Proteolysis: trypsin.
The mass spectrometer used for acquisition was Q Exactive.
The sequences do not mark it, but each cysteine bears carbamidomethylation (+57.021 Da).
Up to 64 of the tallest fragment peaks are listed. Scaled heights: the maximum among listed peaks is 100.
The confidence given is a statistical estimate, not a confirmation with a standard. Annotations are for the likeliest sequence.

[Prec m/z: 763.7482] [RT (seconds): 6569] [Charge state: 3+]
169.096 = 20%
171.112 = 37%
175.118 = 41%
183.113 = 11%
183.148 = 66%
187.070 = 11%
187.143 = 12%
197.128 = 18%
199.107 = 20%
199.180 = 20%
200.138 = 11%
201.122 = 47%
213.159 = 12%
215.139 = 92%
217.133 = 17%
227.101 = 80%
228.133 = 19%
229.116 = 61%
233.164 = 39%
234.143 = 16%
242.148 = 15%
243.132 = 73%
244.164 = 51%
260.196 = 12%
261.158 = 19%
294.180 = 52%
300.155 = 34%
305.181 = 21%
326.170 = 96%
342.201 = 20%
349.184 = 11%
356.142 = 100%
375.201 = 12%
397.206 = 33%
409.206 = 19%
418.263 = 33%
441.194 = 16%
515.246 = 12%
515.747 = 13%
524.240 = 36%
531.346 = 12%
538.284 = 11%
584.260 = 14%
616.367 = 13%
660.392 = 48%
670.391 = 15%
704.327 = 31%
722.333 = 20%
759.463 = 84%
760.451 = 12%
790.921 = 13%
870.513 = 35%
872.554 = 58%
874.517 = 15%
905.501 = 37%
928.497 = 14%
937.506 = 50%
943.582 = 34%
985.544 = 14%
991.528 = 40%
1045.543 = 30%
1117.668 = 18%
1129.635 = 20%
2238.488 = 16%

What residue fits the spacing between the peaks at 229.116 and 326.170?
The difference is 97.054, which corresponds to proline (P), residue mass 97.053.

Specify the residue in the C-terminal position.
That is lysine (K).

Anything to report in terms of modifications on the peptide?
No modification to report.

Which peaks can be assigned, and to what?
- y2, 234.14
- y3, 305.18
- y4, 418.26
- y5, 531.35
- y6, 660.39
- y7, 759.46
- y8, 872.55
- y9, 943.58
- y11, 1129.64
- y13²⁺, 670.39
- b2, 229.12
- b3, 326.17
- b5, 584.26
- y15-H2O²⁺, 760.45
- a2, 201.12
- internal-LDA, 300.16
- internal-LVE, 342.20
- internal-EPE, 356.14
- internal-PLDA, 397.21

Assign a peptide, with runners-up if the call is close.
VEPEEPAPTPLDAALVEIIASK (confidence 99%)

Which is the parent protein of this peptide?
Uncharacterized protein (PANT1444_LOCUS20830, A0A7S0NFV5), residues 47 to 68.